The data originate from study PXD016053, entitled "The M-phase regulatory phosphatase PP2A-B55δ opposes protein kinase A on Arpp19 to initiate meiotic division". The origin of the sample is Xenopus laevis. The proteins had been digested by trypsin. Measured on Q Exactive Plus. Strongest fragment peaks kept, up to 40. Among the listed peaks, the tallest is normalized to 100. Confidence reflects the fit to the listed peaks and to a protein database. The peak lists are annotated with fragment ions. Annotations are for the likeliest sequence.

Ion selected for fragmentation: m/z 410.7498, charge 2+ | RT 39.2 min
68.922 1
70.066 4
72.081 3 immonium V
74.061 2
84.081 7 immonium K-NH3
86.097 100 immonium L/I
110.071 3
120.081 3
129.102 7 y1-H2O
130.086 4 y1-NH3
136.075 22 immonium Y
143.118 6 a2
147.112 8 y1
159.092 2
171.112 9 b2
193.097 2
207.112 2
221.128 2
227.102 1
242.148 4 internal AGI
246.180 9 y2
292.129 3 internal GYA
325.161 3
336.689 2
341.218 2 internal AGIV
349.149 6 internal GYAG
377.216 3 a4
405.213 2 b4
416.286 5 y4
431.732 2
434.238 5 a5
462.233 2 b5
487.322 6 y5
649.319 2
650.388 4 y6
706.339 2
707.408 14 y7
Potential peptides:
#1 LGYAGIVK	almost certain
Modifications: none | Calculated monoisotopic mass: 819.4854 Da | Precursor error: -0.5 ppm | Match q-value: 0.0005 | Precursor neutral mass: 819.485 Da | Residues whose order the peaks leave open: none